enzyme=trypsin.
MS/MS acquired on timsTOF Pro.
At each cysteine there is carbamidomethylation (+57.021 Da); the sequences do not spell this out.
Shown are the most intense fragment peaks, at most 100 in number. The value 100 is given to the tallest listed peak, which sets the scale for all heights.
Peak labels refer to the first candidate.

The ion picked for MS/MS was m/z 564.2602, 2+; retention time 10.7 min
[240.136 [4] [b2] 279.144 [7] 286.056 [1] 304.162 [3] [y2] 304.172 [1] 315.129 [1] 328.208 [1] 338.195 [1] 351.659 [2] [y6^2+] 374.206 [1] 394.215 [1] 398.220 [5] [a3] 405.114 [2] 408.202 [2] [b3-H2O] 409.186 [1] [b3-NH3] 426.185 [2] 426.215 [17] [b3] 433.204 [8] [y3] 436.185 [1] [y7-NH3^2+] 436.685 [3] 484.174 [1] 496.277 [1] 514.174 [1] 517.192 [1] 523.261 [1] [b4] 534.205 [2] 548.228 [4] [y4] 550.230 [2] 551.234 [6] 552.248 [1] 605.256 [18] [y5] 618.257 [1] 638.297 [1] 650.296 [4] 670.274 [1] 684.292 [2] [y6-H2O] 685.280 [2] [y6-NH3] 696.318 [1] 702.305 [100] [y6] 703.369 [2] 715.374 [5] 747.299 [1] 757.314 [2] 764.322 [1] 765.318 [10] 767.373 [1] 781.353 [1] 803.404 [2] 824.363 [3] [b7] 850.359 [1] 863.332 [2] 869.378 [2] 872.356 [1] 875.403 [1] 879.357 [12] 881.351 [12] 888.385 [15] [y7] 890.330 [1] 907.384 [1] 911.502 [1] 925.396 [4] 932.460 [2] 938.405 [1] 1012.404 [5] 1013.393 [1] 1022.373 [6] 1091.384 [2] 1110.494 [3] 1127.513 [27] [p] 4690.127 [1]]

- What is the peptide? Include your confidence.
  {"(pyro)-QKWPGDEER": "99%"}

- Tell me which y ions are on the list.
  y2, y3, y4, y5, y6 and y7.

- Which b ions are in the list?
  b2, b3, b4 and b7.